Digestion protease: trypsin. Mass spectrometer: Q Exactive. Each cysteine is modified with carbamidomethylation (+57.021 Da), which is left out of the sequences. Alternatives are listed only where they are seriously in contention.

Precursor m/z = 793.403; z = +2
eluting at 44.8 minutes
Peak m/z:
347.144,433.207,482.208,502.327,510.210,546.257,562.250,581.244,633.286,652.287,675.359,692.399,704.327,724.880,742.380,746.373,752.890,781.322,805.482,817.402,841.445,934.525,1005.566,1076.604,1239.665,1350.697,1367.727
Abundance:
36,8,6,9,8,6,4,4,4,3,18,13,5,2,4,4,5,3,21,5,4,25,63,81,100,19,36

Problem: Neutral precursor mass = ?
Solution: 1584.791 Da. Working: subtract the proton mass 1.00728 from the m/z, then multiply by 2.

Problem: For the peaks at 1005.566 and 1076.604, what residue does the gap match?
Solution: Gap 71.038: alanine (A), residue mass 71.037.

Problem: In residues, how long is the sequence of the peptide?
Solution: 13 residues.

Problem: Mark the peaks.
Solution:
502.327 y(4)
692.399 y(5) +W(kyn)
805.482 y(6) +L
934.525 y(7) +E
1005.566 y(8) +A
1076.604 y(9) +A
1239.665 y(10) +Y
1367.727 y(11) +Q
347.144 b(3) +M(ox)AQ
510.210 b(4) +Y
581.244 b(5) +A
652.287 b(6) +A
781.322 b(7) +E
1350.697 y(11)-17
482.208 a(4)
433.207 internal-ELW(kyn)
562.250 internal-ELW(kyn)E

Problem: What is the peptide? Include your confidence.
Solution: M(ox)AQYAAELW(kyn)ELLK
Posterior probability: 0.90

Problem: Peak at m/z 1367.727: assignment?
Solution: At m/z 1367.727: y(11), corresponding to the last 11 residues (QYAAELWELLK), charge 1+.